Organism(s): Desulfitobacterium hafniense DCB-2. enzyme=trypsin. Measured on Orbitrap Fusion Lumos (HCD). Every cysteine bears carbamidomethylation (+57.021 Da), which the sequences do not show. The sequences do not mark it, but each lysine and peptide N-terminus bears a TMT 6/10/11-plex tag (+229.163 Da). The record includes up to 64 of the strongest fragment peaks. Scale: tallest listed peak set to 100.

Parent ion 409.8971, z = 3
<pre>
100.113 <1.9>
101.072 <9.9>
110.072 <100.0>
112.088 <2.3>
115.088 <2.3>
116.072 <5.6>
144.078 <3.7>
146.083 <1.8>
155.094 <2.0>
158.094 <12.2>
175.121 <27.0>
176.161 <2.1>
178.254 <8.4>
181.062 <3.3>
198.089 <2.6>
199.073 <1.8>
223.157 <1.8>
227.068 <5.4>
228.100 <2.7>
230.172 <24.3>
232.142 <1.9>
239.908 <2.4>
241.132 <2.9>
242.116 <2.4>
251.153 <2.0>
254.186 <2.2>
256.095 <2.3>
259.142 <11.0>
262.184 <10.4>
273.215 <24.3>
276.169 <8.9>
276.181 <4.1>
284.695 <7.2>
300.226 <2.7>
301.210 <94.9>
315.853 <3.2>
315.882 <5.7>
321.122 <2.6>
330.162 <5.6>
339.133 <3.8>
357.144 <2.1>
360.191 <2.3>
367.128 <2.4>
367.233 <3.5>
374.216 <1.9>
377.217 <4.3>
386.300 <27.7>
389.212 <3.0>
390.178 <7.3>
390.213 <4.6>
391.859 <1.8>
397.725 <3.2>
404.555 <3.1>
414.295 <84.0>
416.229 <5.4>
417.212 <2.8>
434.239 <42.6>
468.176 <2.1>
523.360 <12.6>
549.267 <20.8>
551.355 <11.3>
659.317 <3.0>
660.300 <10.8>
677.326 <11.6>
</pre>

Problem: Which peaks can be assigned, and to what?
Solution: 110.072: immonium H, 301.210: b1, 414.295: b2, 434.239: y4, 386.300: a2, 175.121: y1, 273.215: a1, 230.172: tag ion, 549.267: y5, 523.360: a3, 158.094: y1-NH3, 677.326: y6, 551.355: b3, 259.142: y2-NH3, 660.300: y6-NH3, 101.072: immonium Q, 276.169: y2, 330.162: y6-H2O^2+, 416.229: y4-H2O, 377.217: y3, 276.181: b3^2+, 397.725: b5^2+, 659.317: y6-H2O, 389.212: b5-NH3^2+, 417.212: y4-NH3, 112.088: immonium R-NH3, 360.191: y3-NH3, 251.153: internal LH, 223.157: internal LH-CO

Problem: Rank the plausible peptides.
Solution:
1) ALHQDGTTR (confidence 99%)

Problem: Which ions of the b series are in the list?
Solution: b1, b2, b3 and b5.

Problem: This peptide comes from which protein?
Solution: Transcriptional regulator, HxlR family (Dhaf_0014, B8FXX8), residues 42 to 50.

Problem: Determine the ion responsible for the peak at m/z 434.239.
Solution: The peak at m/z 434.239 is the ion y4, which here means the last 4 residues (GTTR), charge 1+.

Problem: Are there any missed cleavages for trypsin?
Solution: No, none.